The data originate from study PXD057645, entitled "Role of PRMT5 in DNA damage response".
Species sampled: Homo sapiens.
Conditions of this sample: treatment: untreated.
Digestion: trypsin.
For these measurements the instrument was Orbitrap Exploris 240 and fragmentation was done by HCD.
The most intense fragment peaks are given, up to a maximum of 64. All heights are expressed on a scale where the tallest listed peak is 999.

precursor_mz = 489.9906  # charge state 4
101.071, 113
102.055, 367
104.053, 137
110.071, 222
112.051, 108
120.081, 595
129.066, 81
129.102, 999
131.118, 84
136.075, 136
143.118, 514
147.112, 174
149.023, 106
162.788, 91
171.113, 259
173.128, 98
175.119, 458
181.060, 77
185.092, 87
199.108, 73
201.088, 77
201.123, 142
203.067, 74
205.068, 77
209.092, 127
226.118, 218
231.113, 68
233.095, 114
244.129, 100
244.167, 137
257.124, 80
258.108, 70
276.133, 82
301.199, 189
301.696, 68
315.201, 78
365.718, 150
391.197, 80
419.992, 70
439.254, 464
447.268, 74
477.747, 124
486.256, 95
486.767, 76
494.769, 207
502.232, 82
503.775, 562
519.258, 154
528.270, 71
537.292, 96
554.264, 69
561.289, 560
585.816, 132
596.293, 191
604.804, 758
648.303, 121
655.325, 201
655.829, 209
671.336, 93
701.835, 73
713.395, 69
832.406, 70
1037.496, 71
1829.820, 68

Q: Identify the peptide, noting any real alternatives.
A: DKFQETSDEFEAARKR
Estimated confidence: 98%

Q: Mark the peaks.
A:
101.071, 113 [imm(Q)]
102.055, 367 [imm(E)]
104.053, 137 [unassigned]
110.071, 222 [unassigned]
112.051, 108 [unassigned]
120.081, 595 [imm(F)]
129.066, 81 [unassigned]
129.102, 999 [unassigned]
131.118, 84 [unassigned]
136.075, 136 [unassigned]
143.118, 514 [unassigned]
147.112, 174 [unassigned]
149.023, 106 [unassigned]
162.788, 91 [unassigned]
171.113, 259 [unassigned]
173.128, 98 [unassigned]
175.119, 458 [y1]
181.060, 77 [unassigned]
185.092, 87 [unassigned]
199.108, 73 [unassigned]
201.088, 77 [internal-EA]
201.123, 142 [unassigned]
203.067, 74 [internal-SD]
205.068, 77 [unassigned]
209.092, 127 [unassigned]
226.118, 218 [b2-H2O]
231.113, 68 [unassigned]
233.095, 114 [unassigned]
244.129, 100 [b2]
244.167, 137 [unassigned]
257.124, 80 [unassigned]
258.108, 70 [internal-QE]
276.133, 82 [internal-FQ]
301.199, 189 [y5++]
301.696, 68 [unassigned]
315.201, 78 [unassigned]
365.718, 150 [y6++]
391.197, 80 [b3]
419.992, 70 [unassigned]
439.254, 464 [y7++]
447.268, 74 [unassigned]
477.747, 124 [unassigned]
486.256, 95 [unassigned]
486.767, 76 [unassigned]
494.769, 207 [y8-H2O++]
502.232, 82 [b4-NH3]
503.775, 562 [y8++]
519.258, 154 [b4]
528.270, 71 [unassigned]
537.292, 96 [unassigned]
554.264, 69 [unassigned]
561.289, 560 [y9++]
585.816, 132 [unassigned]
596.293, 191 [y10-NH3++]
604.804, 758 [y10++]
648.303, 121 [b5]
655.325, 201 [y11++]
655.829, 209 [y11++ iso1]
671.336, 93 [unassigned]
701.835, 73 [unassigned]
713.395, 69 [unassigned]
832.406, 70 [unassigned]
1037.496, 71 [unassigned]
1829.820, 68 [unassigned]

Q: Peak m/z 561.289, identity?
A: The identity of the m/z 561.289 peak is y9++: the last 9 residues (DEFEAARKR), charge 2+.

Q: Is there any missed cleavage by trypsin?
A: Missed after K2, R14 and K15; count 3.

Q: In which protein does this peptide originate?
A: Structural maintenance of chromosomes protein 1A (SMC1A, Q14683), residues 1036 to 1051.